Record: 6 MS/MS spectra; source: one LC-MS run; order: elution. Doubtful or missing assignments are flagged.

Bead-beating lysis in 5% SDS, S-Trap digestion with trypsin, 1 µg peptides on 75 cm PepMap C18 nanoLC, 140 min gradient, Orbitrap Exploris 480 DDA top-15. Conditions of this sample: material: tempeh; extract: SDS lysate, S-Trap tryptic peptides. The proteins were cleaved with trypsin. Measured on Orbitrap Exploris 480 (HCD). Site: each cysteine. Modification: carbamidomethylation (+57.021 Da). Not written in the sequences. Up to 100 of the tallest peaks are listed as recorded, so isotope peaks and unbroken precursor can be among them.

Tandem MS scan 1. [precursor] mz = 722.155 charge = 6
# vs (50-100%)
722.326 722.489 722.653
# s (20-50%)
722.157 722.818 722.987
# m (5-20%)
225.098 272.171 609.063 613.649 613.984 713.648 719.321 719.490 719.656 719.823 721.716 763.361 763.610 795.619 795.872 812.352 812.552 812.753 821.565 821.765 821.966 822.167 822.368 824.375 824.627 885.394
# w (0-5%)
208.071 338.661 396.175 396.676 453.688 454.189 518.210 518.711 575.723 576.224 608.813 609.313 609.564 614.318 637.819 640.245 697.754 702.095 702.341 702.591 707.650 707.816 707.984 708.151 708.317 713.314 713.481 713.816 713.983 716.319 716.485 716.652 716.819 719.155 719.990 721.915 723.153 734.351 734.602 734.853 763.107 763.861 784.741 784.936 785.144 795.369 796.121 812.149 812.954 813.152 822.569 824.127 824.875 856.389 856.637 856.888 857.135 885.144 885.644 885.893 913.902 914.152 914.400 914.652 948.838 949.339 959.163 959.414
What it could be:
1. SHGKHEDDEDEDEEEDQPRPDHPPQRPSRPEQQEPR - good, 90%
Mods: none
Chemical formula: C175H263N59O71
Measured neutral mass: 4326.886 Da
What each peak is: 272.171 y2, 613.649 y15^3, 707.650 y35^6, 225.098 b2, 338.661 b6^2, 396.175 b7^2, 453.688 b8^2, 518.210 b9^2, 575.723 b10^2, 640.245 b11^2, 697.754 b12^2, 948.838 b16^2, 719.155 prec-H2O^6, 719.321 prec-NH3^6, 722.157 prec^6, 396.676 b7^2 isotope, 454.189 b8^2 isotope, 518.711 b9^2 isotope, 576.224 b10^2 isotope, 613.984 y15^3 isotope, 614.318 y15^3 2nd isotope, 707.816 y35^6 isotope, 707.984 y35^6 2nd isotope, 708.151 y35^6 3rd isotope, 719.490 prec-NH3^6 isotope, 719.656 prec-NH3^6 2nd isotope, 719.823 prec-NH3^6 3rd isotope, 722.326 prec^6 isotope, 722.489 prec^6 2nd isotope, 722.653 prec^6 3rd isotope, 949.339 b16^2 isotope

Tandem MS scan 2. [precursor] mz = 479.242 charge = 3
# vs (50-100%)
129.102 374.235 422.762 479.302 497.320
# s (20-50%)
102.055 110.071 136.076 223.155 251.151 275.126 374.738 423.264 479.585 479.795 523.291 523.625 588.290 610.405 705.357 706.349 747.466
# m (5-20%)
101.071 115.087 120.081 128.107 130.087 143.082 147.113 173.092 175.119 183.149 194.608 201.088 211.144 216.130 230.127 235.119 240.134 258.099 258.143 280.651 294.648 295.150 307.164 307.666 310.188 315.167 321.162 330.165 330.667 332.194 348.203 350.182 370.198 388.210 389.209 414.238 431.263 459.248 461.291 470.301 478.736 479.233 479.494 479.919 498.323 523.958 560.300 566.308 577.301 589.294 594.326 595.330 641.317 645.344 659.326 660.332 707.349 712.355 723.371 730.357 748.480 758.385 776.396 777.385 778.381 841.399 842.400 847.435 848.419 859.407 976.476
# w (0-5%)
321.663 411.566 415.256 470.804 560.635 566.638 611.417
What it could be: unknown
Measured neutral mass: 1434.704 Da

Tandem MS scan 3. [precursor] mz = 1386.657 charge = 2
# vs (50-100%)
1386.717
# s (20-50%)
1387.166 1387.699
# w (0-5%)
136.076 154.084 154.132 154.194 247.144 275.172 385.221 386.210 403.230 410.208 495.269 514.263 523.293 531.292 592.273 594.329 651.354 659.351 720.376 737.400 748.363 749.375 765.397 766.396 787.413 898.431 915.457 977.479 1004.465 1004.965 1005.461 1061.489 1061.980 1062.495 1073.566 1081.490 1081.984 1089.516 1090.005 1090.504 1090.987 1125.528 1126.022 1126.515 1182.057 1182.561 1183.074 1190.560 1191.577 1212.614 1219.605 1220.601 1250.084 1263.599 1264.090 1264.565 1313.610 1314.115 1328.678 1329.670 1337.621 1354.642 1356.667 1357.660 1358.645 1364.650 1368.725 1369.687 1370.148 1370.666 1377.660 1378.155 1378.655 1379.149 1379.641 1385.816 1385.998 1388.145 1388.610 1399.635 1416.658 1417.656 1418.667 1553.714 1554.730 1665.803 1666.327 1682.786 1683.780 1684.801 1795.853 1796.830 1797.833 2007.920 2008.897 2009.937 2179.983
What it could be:
1. VFYLAGNPDIEYPETM[Oxidation]Q[Deamidated]QQQQQK - tentative, 60%
2. none of these - tentative, 40%
Measured neutral mass: 2771.299 Da
What each peak is: 275.172 y2, 403.230 y3, 531.292 y4, 659.351 y5, 787.413 y6, 1553.714 y12, 1795.853 y14, 898.431 y14^2, 2007.920 y16, 1004.465 y16^2, 1061.489 y17^2, 1090.005 y18^2, 1125.528 y19^2, 1182.057 y20^2, 1263.599 y21^2, 247.144 b2, 410.208 b3, 523.293 b4, 594.329 b5, 651.354 b6, 765.397 b7, 977.479 b9, 1219.605 b11, 385.221 y3-H2O, 386.210 y3-NH3, 514.263 y4-NH3, 1081.490 y18-NH3^2, 748.363 b7-NH3, 1364.650 b12-H2O, 737.400 a7, 1377.660 prec-H2O^2, 1378.155 prec-NH3^2, 136.076 immonium Y, 766.396 b7 isotope, 1004.965 y16^2 isotope, 1005.461 y16^2 2nd isotope, 1081.984 y18-NH3^2 isotope, 1090.504 y18^2 isotope, 1126.022 y19^2 isotope, 1126.515 y19^2 2nd isotope, 1182.561 y20^2 isotope, 1220.601 b11 isotope, 1264.090 y21^2 isotope, 1378.655 prec-NH3^2 isotope, 1379.149 prec-NH3^2 2nd isotope, 1379.641 prec-NH3^2 3rd isotope, 1554.730 y12 isotope

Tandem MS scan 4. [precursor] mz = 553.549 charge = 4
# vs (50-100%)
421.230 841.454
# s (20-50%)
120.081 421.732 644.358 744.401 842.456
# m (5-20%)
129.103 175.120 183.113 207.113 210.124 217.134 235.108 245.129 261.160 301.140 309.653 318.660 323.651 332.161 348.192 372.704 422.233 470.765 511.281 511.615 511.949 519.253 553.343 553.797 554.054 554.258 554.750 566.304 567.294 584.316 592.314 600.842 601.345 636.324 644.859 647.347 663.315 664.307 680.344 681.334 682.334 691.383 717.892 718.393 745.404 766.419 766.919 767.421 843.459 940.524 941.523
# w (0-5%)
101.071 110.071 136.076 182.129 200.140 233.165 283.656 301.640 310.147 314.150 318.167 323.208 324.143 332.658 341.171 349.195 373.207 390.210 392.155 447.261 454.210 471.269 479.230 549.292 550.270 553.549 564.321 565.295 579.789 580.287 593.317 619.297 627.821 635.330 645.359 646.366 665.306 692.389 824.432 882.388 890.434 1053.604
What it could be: unassigned
Measured neutral mass: 2210.167 Da

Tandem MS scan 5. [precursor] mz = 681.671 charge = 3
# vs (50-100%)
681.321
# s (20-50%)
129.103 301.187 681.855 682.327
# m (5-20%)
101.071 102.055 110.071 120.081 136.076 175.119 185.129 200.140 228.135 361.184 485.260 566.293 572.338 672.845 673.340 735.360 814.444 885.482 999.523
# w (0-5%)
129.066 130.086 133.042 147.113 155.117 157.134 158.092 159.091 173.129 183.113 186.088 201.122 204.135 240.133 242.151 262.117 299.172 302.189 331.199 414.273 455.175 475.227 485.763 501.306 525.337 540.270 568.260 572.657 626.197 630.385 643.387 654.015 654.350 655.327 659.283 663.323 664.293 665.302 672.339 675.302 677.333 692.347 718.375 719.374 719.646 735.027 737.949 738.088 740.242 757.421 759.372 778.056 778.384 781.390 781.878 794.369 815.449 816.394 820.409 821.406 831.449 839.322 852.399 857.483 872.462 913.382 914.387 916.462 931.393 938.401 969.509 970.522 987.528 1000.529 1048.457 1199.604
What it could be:
1. NLAN[Deamidated]NMGQSLNAGNAASLPGK - tentative, 50%
2. NLANN[Deamidated]MGQSLNAGNAASLPGK - tentative, 45%
Too few site-determining ions to place the modification firmly.
Measured neutral mass: 2041.991 Da
What each peak is, taking the likeliest candidate: 147.113 y1, 204.135 y2, 301.187 y3, 414.273 y4, 501.306 y5, 572.338 y6, 757.421 y8, 814.444 y9, 885.482 y10, 999.523 y11, 228.135 b2, 299.172 b3, 659.283 b6, 931.393 b9, 129.103 y1-H2O, 130.086 y1-NH3, 242.151 y5-H2O^2, 913.382 b9-H2O, 200.140 a2, 101.071 immonium Q, 302.189 y3 isotope, 815.449 y9 isotope, 914.387 b9-H2O isotope, 1000.529 y11 isotope

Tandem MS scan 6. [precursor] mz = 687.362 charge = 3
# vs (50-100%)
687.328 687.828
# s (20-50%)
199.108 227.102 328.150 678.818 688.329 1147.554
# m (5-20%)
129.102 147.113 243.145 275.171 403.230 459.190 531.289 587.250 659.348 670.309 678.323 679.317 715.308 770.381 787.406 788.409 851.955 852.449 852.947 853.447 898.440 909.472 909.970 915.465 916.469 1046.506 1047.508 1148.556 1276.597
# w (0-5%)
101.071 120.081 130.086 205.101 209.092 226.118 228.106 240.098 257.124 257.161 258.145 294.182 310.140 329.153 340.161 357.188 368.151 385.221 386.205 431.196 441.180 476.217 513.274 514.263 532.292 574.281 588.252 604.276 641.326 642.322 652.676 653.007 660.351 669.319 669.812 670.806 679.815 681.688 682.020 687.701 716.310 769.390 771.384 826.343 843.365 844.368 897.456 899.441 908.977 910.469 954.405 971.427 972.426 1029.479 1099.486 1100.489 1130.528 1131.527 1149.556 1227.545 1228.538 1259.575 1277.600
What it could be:
1. NKNPFLFGSN[Deamidated]RFETLFK - fair, 75%
2. none of these - speculative, 25%
Measured neutral mass: 2059.064 Da
What each peak is: 147.113 y1, 294.182 y2, 852.449 y14^2, 909.472 y15^2, 243.145 b2, 357.188 b3, 129.102 y1-H2O, 130.086 y1-NH3, 226.118 b2-NH3, 340.161 b3-NH3, 681.688 prec-NH3^3, 120.081 immonium F, 682.020 prec-NH3^3 isotope, 852.947 y14^2 isotope, 853.447 y14^2 2nd isotope, 909.970 y15^2 isotope, 910.469 y15^2 2nd isotope